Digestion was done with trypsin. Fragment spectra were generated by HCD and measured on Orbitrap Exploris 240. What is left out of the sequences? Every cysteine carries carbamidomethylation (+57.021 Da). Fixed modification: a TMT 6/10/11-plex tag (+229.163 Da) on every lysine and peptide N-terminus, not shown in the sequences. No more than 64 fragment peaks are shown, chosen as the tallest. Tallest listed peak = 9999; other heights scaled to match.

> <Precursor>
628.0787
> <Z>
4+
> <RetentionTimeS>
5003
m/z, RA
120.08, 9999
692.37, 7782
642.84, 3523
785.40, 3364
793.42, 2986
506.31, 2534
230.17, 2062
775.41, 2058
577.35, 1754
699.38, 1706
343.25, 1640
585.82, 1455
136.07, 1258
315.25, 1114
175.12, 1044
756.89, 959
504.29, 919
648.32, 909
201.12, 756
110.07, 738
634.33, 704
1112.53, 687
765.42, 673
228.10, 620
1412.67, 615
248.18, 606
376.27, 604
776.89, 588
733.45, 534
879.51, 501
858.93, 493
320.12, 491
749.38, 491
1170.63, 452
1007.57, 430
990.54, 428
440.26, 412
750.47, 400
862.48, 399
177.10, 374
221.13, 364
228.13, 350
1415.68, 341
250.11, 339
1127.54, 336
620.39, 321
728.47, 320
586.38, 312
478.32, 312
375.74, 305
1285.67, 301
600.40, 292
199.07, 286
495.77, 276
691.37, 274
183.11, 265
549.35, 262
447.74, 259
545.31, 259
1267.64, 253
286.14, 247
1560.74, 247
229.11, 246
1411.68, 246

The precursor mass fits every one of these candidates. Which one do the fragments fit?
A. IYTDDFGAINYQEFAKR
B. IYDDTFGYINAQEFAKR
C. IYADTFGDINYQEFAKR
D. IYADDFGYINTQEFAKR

C.

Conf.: fairly confident
Peak assignments:
- 120.08: Imm-F
- 136.07: Imm-Y
- 175.12: y1
- 201.12: int DI-CO
- 228.13: int IN
- 229.11: int DI
- 230.17: cleaved tag
- 286.14: int GDI
- 315.25: a1
- 320.12: int FGD
- 343.25: b1
- 375.74: y4^2+
- 440.26: y5^2+
- 478.32: a2
- 495.77: y6-NH3^2+
- 504.29: y6^2+
- 506.31: b2
- 549.35: a3
- 577.35: b3
- 585.82: y7^2+
- 586.38: y3-NH3
- 634.33: y8-NH3^2+
- 642.84: y8^2+
- 692.37: b4
- 699.38: y9^2+
- 733.45: y4-NH3
- 750.47: y4
- 756.89: y10^2+
- 765.42: a5
- 775.41: b5-H2O
- 776.89: y11-NH3^2+
- 785.40: y11^2+
- 793.42: b5
- 858.93: y12^2+
- 862.48: y5-NH3
- 879.51: y5
- 990.54: y6-NH3
- 1007.57: y6
- 1112.53: b8
- 1170.63: y7
- 1267.64: y8-NH3